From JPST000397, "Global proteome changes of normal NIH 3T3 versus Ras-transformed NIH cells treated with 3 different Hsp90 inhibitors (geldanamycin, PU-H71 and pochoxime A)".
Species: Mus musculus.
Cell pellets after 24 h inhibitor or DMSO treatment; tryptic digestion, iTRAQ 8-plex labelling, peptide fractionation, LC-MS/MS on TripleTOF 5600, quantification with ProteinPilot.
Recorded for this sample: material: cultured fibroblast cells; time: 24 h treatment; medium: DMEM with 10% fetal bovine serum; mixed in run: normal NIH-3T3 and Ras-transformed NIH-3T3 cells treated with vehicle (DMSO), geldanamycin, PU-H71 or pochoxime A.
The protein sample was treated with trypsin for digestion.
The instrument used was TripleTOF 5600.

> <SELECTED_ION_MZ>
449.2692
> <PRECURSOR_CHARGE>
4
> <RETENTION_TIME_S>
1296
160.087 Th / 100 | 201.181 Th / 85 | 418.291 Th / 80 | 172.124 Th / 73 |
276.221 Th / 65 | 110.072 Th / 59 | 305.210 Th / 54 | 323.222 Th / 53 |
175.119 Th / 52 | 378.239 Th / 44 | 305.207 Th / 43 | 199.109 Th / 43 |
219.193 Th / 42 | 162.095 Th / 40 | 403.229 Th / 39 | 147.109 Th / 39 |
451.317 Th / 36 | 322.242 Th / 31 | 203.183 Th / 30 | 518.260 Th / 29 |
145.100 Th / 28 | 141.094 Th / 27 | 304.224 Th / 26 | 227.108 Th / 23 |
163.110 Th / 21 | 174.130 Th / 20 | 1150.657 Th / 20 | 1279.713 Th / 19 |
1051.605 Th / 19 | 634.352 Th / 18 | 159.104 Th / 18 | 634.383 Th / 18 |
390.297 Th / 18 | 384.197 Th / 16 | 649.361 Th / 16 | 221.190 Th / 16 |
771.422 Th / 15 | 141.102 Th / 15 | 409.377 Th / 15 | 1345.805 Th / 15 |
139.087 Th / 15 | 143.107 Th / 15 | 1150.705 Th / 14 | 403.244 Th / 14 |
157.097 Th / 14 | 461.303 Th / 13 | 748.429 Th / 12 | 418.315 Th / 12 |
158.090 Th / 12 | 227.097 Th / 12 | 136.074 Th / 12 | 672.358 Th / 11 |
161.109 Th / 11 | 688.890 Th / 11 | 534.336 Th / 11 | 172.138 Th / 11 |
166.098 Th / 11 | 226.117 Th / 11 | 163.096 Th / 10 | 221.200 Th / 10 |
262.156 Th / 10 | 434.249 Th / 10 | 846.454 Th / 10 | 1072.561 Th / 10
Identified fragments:
y1	175.12
y3	403.23
y4	518.26
y6	1051.61
y7	1150.66
y8	1279.71
y9²⁺	688.89
b1	418.29
y1-NH3	158.09
a1	390.30
cleaved tag	305.21
Ranking:
#1 [iTRAQ8plex]-LPEVTK[iTRAQ8plex]DVER: confident
Explained intensity: 21%; Bonds covered: 7 of 9; Protein: Serpin H1 (Serpinh1, P19324); Stretches of unproven order: T5-K6, V8-E9